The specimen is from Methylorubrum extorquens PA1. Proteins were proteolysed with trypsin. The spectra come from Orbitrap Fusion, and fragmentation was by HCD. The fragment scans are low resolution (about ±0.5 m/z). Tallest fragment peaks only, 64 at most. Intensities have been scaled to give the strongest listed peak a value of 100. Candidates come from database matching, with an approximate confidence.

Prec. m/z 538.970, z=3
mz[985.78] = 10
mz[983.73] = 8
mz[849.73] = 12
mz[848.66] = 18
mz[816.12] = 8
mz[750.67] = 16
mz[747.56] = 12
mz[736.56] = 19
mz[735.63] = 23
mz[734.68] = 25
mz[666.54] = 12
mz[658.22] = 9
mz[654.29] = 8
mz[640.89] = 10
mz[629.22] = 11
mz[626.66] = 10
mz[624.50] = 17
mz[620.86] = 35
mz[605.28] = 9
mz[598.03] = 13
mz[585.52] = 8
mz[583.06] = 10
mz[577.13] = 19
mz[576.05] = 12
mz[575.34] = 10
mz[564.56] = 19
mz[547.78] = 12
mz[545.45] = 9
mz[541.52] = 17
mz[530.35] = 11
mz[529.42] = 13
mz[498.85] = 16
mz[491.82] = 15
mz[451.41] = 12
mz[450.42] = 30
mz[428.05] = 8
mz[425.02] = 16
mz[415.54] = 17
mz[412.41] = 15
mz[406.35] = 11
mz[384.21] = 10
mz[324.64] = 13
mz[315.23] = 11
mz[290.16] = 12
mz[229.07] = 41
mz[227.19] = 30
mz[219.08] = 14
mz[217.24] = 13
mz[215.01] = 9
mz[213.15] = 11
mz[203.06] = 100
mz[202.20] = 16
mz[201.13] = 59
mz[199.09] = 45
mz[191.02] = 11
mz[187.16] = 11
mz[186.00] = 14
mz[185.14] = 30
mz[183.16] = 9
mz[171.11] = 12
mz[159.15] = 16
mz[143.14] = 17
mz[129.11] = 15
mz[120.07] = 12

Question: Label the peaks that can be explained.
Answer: 185.14: y2-18, 199.09: a2, 203.06: y2, 227.19: b2, 290.16: y3, 412.41: b4, 541.52: b5, 747.56: y7, 983.73: b9

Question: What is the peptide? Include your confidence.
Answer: LLNAEITLDKTLSPS, probability 98%

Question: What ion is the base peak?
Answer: At m/z 203.06 the ion is y2, which denotes the last 2 residues (PS), charge 1+.

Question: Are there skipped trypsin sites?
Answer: Missed after K10; count 1.

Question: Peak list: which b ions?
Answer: b2, b4, b5 and b9.